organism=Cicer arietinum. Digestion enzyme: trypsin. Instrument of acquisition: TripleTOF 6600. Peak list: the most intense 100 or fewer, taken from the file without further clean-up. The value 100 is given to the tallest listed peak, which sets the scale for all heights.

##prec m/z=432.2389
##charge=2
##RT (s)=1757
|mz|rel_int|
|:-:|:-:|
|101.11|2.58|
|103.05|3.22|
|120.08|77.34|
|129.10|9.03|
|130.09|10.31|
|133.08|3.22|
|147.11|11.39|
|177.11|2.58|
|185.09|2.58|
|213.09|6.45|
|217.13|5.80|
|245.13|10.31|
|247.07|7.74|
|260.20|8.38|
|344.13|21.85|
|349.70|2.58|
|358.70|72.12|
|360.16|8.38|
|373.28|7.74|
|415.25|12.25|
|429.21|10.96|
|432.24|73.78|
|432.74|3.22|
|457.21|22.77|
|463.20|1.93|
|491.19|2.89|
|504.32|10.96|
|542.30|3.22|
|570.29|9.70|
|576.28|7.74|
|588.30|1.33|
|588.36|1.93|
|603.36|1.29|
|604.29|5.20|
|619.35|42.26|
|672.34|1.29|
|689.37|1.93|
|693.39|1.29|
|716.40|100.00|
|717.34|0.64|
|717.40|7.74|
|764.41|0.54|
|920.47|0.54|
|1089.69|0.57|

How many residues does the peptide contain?
A total of 7 residues.

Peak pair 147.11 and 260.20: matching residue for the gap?
Measured gap 113.09 versus residue mass 113.08: a match to leucine or isoleucine (L/I).

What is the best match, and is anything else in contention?
FPDMIIK, secure

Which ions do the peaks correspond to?
147.11 -> y1; 260.20 -> y2; 373.28 -> y3; 504.32 -> y4; 619.35 -> y5; 716.40 -> y6; 358.70 -> y6^2; 245.13 -> b2; 360.16 -> b3; 491.19 -> b4; 604.29 -> b5; 130.09 -> y1-NH3; 349.70 -> y6-H2O^2; 217.13 -> a2; 463.20 -> a4; 576.28 -> a5; 432.24 -> p^2; 185.09 -> int PD-CO; 213.09 -> int PD; 247.07 -> int DM; 344.13 -> int PDM; 101.11 -> imm(K); 120.08 -> imm(F); 717.40 -> y6 isotope